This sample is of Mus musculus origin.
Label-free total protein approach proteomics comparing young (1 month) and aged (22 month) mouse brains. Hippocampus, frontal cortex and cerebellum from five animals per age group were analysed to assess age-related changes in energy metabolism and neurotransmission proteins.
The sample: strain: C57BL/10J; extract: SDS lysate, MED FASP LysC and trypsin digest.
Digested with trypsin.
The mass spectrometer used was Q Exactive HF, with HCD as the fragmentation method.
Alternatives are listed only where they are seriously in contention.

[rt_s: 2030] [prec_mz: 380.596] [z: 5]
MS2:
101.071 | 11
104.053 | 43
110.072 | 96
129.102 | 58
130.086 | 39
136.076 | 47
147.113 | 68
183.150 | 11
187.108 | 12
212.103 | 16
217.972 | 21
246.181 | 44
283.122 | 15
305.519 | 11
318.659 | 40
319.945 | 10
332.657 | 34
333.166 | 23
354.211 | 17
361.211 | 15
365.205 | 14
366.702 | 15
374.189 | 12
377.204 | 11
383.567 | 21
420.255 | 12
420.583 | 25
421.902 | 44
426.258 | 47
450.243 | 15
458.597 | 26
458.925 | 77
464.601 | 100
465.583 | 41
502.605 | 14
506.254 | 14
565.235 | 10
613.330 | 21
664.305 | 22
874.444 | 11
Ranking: {"PESHGGVPIHHYQVDVK": 0.90}
Chemical formula: C85H127N25O25
Calculated mass: 1897.9435 Da
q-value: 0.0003
Protein match: Neural cell adhesion molecule 2 (Ncam2, O35136)
Protein's organism: Mus musculus
Measured neutral mass: 1897.944 Da
Stretches of unproven order: P1-G6, P8-I9, H11-V14
Peak labels:
- y1, 147.113
- y2, 246.181
- y3, 361.211
- b6, 565.235
- b6++, 283.122
- b7, 664.305
- b7++, 332.657
- b9, 874.444
- b10++, 506.254
- y1-H2O, 129.102
- y1-NH3, 130.086
- Q immonium, 101.071
- H immonium, 110.072
- Y immonium, 136.076